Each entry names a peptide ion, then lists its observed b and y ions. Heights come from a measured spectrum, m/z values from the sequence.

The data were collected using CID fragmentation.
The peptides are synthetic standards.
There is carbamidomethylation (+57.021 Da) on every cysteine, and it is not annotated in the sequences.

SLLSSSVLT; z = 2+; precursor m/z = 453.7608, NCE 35
* (201.123,28.3) (b2)
* (233.150,19.5) (y2)
* (314.207,23.3) (b3)
* (332.218,4.9) (y3)
* (401.239,18.9) (b4)
* (419.250,15.8) (y4)
* (488.271,14.1) (b5)
* (506.282,12.1) (y5)
* (575.304,21.3) (b6)
* (593.314,17.1) (y6)
* (674.372,24.0) (b7)
* (706.398,28.1) (y7)
* (787.456,100.0) (b8)

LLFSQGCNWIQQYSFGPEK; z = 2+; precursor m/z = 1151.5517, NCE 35
* (373.208,5.9) (y3)
* (374.244,2.4) (b3)
* (430.230,36.1) (y4)
* (461.276,1.3) (b4)
* (542.259,0.8) (y9²⁺)
* (577.298,21.1) (y5)
* (589.334,5.1) (b5)
* (646.356,4.8) (b6)
* (664.330,74.4) (y6)
* (806.387,5.7) (b7)
* (827.393,53.8) (y7)
* (857.388,5.3) (y14²⁺)
* (920.429,7.6) (b8)
* (921.417,17.4) (y15²⁺)
* (955.452,46.5) (y8)
* (964.933,38.5) (y16²⁺)
* (1038.468,44.9) (y17²⁺)
* (1083.510,100.0) (y9)
* (1095.010,3.5) (y18²⁺)
* (1106.509,21.8) (b9)
* (1196.595,50.5) (y10)
* (1219.593,25.9) (b10)
* (1347.651,17.1) (b11)
* (1382.674,24.9) (y11)
* (1475.710,16.1) (b12)
* (1496.717,19.2) (y12)
* (1638.773,24.3) (b13)
* (1656.748,12.5) (y13)
* (1713.769,38.4) (y14)
* (1725.805,8.3) (b14)
* (1841.828,2.8) (y15)
* (1872.874,13.7) (b15)
* (1928.860,3.2) (y16)
* (1929.895,7.7) (b16)

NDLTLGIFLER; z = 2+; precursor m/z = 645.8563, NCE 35
* (230.077,12.0) (b2)
* (304.162,19.1) (y2)
* (339.203,2.6) (y5²⁺)
* (343.161,31.6) (b3)
* (417.246,23.5) (y3)
* (424.255,4.6) (y7²⁺)
* (444.209,32.2) (b4)
* (531.321,24.1) (y9²⁺)
* (557.293,35.8) (b5)
* (564.314,85.9) (y4)
* (588.835,27.5) (y10²⁺)
* (614.314,62.2) (b6)
* (677.398,26.1) (y5)
* (727.398,40.4) (b7)
* (734.420,100.0) (y6)
* (847.504,62.1) (y7)
* (874.467,15.2) (b8)
* (948.551,68.8) (y8)
* (987.551,13.3) (b9)
* (1061.635,18.9) (y9)
* (1116.594,16.7) (b10)
* (1176.662,0.9) (y10)

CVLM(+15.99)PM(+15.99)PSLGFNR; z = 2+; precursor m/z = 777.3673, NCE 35
* (260.106,5.7) (b2)
* (289.162,2.3) (y2)
* (347.188,0.1) (y6²⁺)
* (373.190,15.3) (b3)
* (436.230,2.1) (y3)
* (469.232,2.7) (y8²⁺)
* (493.252,14.1) (y4)
* (517.758,12.2) (y9²⁺)
* (520.226,38.1) (b4)
* (591.276,12.7) (y10²⁺)
* (606.336,4.8) (y5)
* (617.279,0.2) (b5)
* (647.818,20.6) (y11²⁺)
* (693.368,3.2) (y6)
* (697.352,1.7) (y12²⁺)
* (764.314,12.2) (b6)
* (790.421,23.4) (y7)
* (861.367,0.8) (b7)
* (937.456,0.7) (y8)
* (948.399,2.2) (b8)
* (1034.509,100.0) (y9)
* (1061.483,9.1) (b9)
* (1118.504,2.9) (b10)
* (1181.544,14.2) (y10)
* (1265.573,2.0) (b11)
* (1294.628,5.5) (y11)
* (1379.616,3.8) (b12)

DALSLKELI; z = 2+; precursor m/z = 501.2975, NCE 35
* (187.071,21.1) (b2)
* (245.186,18.8) (y2)
* (300.155,34.7) (b3)
* (308.207,0.3) (y5²⁺)
* (314.687,0.7) (b6²⁺)
* (374.229,1.9) (y3)
* (379.208,1.8) (b7²⁺)
* (387.187,23.0) (b4)
* (408.265,36.8) (y7²⁺)
* (435.750,35.4) (b8²⁺)
* (443.784,7.1) (y8²⁺)
* (615.408,36.5) (y5)
* (628.366,3.2) (b6)
* (702.440,100.0) (y6)
* (757.409,37.8) (b7)
* (815.524,31.4) (y7)
* (870.493,75.5) (b8)

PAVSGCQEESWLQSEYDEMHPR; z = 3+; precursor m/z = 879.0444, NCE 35
* (268.166,3.4) (b3)
* (272.172,10.1) (y2)
* (335.160,0.5) (y5²⁺)
* (355.198,2.2) (b4)
* (392.674,3.1) (y6²⁺)
* (409.231,8.7) (y3)
* (412.219,2.8) (b5)
* (474.206,5.2) (y7²⁺)
* (540.271,11.4) (y4)
* (572.250,4.0) (b6)
* (582.243,8.1) (y9²⁺)
* (646.272,2.2) (y10²⁺)
* (669.314,11.7) (y5)
* (700.308,7.2) (b7)
* (702.814,9.2) (y11²⁺)
* (784.341,18.7) (y6)
* (795.854,5.1) (y12²⁺)
* (829.351,11.3) (b8)
* (839.370,11.0) (y13²⁺)
* (903.891,3.9) (y14²⁺)
* (947.404,21.9) (y7)
* (958.393,15.7) (b9)
* (968.413,11.3) (y15²⁺)
* (1032.442,7.0) (y16²⁺)
* (1045.426,14.2) (b10)
* (1076.447,14.9) (y8)
* (1112.457,17.3) (y17²⁺)
* (1140.968,41.7) (y18²⁺)
* (1163.479,27.2) (y9)
* (1182.481,38.2) (b20²⁺)
* (1184.484,100.0) (y19²⁺)
* (1231.505,13.4) (b11)
* (1234.018,73.7) (y20²⁺)
* (1269.537,12.2) (y21²⁺)
* (1291.537,14.5) (y10)
* (1344.589,11.9) (b12)
* (1404.621,6.0) (y11)
* (1472.647,5.3) (b13)
* (1559.679,0.7) (b14)
* (1590.701,0.5) (y12)
* (1677.733,1.0) (y13)
* (1851.785,0.3) (b16)
* (1966.812,0.3) (b17)

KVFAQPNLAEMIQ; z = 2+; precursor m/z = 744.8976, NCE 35
* (228.171,2.5) (b2)
* (260.160,7.0) (y2)
* (336.197,1.3) (b6²⁺)
* (375.239,5.0) (b3)
* (391.201,3.4) (y3)
* (393.219,1.1) (b7²⁺)
* (446.276,6.2) (b4)
* (485.279,21.5) (b9²⁺)
* (520.244,6.2) (y4)
* (574.335,6.9) (b5)
* (591.281,7.3) (y5)
* (615.321,27.3) (b11²⁺)
* (671.388,100.0) (b6)
* (671.863,100.0) (b12²⁺)
* (704.365,24.3) (y6)
* (785.430,5.9) (b7)
* (898.515,4.1) (b8)
* (915.460,6.0) (y8)
* (969.552,8.4) (b9)
* (1043.519,50.9) (y9)
* (1098.594,3.8) (b10)
* (1114.556,2.9) (y10)
* (1229.635,6.5) (b11)
* (1261.625,3.5) (y11)
* (1342.719,26.9) (b12)
* (1360.693,3.2) (y12)

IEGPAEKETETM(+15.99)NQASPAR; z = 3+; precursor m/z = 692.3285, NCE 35
* (243.134,7.8) (b2)
* (246.156,1.9) (y2)
* (300.155,4.0) (b3)
* (315.172,2.6) (y6²⁺)
* (343.209,25.6) (y3)
* (372.193,2.6) (y7²⁺)
* (397.208,2.0) (b4)
* (430.241,36.7) (y4)
* (445.711,4.4) (y8²⁺)
* (468.245,3.6) (b5)
* (478.240,2.6) (b9²⁺)
* (496.235,15.5) (y9²⁺)
* (501.278,53.1) (y5)
* (560.756,4.5) (y10²⁺)
* (597.288,7.7) (b6)
* (629.337,21.7) (y6)
* (666.803,22.7) (b12²⁺)
* (723.824,5.8) (b13²⁺)
* (725.383,2.8) (b7)
* (739.849,13.0) (y13²⁺)
* (743.379,16.8) (y7)
* (787.854,46.9) (b14²⁺)
* (804.370,6.5) (y14²⁺)
* (823.372,22.9) (b15²⁺)
* (839.889,3.1) (y15²⁺)
* (854.425,3.9) (b8)
* (866.888,22.0) (b16²⁺)
* (888.415,13.8) (y16²⁺)
* (890.415,4.5) (y8)
* (915.415,2.3) (b17²⁺)
* (916.926,100.0) (y17²⁺)
* (950.933,2.6) (b18²⁺)
* (955.473,3.5) (b9)
* (981.447,7.1) (y18²⁺)
* (991.463,3.5) (y9)
* (1084.516,10.1) (b10)
* (1120.505,1.9) (y10)
* (1185.563,3.1) (b11)
* (1221.553,0.5) (y11)
* (1332.599,1.3) (b12)
* (1446.642,0.2) (b13)

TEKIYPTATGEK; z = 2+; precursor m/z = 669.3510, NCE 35
* (231.098,2.1) (b2)
* (276.155,0.4) (y2)
* (333.177,1.2) (y3)
* (352.185,0.1) (y7²⁺)
* (359.193,9.0) (b3)
* (417.224,0.1) (b7²⁺)
* (433.716,0.1) (y8²⁺)
* (434.225,2.3) (y4)
* (472.277,43.5) (b4)
* (490.258,0.1) (y9²⁺)
* (503.266,0.2) (b9²⁺)
* (505.262,1.3) (y5)
* (554.306,60.9) (y10²⁺)
* (596.298,0.5) (b11²⁺)
* (606.309,1.8) (y6)
* (618.827,2.3) (y11²⁺)
* (635.340,24.7) (b5)
* (703.362,49.4) (y7)
* (732.393,0.8) (b6)
* (833.440,0.7) (b7)
* (866.425,100.0) (y8)
* (904.477,1.5) (b8)
* (979.509,46.7) (y9)
* (1005.525,1.3) (b9)
* (1062.547,0.8) (b10)
* (1107.604,5.5) (y10)
* (1191.589,3.0) (b11)
* (1236.647,0.1) (y11)